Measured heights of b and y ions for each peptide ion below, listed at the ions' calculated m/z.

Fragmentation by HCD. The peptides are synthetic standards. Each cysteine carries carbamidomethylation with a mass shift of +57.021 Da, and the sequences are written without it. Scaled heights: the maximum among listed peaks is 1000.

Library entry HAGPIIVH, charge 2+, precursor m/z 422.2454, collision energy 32
156.0768/1000 = y1+
209.1033/350 = b2+
255.1452/230 = y2+
266.1248/60 = b3+
368.2292/50 = y3+
476.2616/190 = b5+
578.3661/10 = y5+
589.3456/230 = b6+
635.3875/60 = y6+
688.4141/90 = b7+
706.4246/50 = y7+

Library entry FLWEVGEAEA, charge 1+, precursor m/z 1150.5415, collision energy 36
219.0975/60 = y2+
261.1598/1000 = b2+
290.1347/90 = y3+
447.2391/720 = b3+
576.2817/810 = b4+
675.3501/120 = b5+
732.3715/60 = b6+

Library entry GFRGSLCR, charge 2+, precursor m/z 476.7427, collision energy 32
175.1190/540 = y1+
205.0972/230 = b2+
335.1496/70 = y2+
361.1983/160 = b3+
374.6978/90 = y6++
389.6869/30 = b7++
448.2337/150 = y3+
505.2518/120 = b5+
535.2657/140 = y4+
592.2872/1000 = y5+
618.3358/470 = b6+
778.3665/240 = b7+

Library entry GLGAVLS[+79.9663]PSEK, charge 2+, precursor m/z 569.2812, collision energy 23
147.1128/400 = y1+
171.1128/270 = b2+
228.1343/330 = b3+
299.1714/460 = b4+
398.2398/350 = b5+
420.1992/140 = y7++
460.2402/170 = y4+
484.2285/310 = y9++
511.3239/100 = b6+
540.7704/80 = y10++
627.2385/380 = y5+
740.3226/1000 = y6+
839.3911/810 = y7+
967.4496/760 = y9+
991.4496/80 = b10+